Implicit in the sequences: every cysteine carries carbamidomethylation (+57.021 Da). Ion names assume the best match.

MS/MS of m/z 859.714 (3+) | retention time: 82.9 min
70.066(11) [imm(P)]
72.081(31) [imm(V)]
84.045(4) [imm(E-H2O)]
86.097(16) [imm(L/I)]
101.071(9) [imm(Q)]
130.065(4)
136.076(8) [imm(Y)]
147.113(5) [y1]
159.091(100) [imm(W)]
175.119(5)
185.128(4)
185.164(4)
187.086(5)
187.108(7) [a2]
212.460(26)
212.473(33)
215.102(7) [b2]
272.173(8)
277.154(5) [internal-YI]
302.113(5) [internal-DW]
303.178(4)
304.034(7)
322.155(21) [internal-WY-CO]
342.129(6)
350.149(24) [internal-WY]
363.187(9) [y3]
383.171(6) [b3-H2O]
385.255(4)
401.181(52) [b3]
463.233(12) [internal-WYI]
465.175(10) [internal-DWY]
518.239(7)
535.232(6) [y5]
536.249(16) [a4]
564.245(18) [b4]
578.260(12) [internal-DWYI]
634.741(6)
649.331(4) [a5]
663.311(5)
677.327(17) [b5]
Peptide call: VDWYIVPSEDEHQSEEVGDSEK
Estimated confidence: fairly confident
Modifications: none
Chemical formula: C111H161N27O44
Calculated monoisotopic mass: 2576.1191 Da
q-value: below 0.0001
From protein: Cytoplasmic protein (CNAG_07741, J9VR39)
Position in protein: 62-83
Organism: Cryptococcus neoformans
Precursor neutral mass: 2576.120 Da
Residues whose order the peaks leave open: V1-D2, V6-V17, G18-D19, S20-E21

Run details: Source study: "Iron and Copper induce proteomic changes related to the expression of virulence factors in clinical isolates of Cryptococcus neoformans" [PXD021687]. Taxon: Cryptococcus neoformans VNI. Sample details: strain: clinical isolate 2807 (VNI); material: cytoplasmic protein extract of yeast cells; medium: minimal medium. Digestion enzyme: trypsin. Acquisition instrument: Q Exactive HF.